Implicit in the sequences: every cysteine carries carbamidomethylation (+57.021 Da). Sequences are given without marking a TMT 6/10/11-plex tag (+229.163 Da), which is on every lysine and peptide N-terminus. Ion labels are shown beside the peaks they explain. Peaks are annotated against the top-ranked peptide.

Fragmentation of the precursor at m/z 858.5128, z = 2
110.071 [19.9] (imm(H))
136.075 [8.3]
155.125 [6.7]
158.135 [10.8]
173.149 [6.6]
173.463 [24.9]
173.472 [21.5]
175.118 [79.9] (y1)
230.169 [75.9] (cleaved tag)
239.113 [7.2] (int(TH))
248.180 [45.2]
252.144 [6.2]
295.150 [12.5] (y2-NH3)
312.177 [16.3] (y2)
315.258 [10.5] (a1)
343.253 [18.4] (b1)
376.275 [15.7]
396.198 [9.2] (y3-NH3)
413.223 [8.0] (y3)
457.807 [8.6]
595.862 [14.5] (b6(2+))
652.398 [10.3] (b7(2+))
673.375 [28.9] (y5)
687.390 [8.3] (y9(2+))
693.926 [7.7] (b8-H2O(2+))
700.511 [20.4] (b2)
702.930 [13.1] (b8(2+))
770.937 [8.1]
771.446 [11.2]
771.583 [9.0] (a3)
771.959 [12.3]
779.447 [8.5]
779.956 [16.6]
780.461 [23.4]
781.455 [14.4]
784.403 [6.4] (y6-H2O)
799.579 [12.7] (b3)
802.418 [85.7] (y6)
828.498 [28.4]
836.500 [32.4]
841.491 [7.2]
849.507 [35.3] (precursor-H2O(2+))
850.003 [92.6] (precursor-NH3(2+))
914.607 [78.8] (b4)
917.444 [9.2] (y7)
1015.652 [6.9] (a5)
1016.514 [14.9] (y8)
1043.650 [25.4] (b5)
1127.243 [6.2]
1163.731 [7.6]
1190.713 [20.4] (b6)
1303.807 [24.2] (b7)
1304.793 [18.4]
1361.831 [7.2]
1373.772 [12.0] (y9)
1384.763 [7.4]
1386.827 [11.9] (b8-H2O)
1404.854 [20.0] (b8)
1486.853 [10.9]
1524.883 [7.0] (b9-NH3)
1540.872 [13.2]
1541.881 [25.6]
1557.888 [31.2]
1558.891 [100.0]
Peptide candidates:
- LKVDEFITHR (almost certain, 99%)
Modifications: only the fixed ones; Molecular formula: C73[13C]8H132N18[15N]2O20; Monoisotopic mass: 1715.0136 Da; Cleavages seen: 9 of 9; Protein: S-(hydroxymethyl)glutathione dehydrogenase (CTHT_0052630, G0SDQ6); Observed mass: 1715.011 Da; Residues whose order the peaks leave open: none

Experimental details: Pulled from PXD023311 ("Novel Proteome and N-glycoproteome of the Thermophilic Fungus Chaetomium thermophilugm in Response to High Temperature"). Sample organism: Thermochaetoides thermophila. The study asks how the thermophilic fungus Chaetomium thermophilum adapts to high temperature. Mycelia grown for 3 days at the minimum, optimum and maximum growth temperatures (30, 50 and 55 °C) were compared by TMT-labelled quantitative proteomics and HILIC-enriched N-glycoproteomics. The digestion used trypsin. The measurements used Q Exactive Plus as the mass spectrometer and HCD for fragmentation.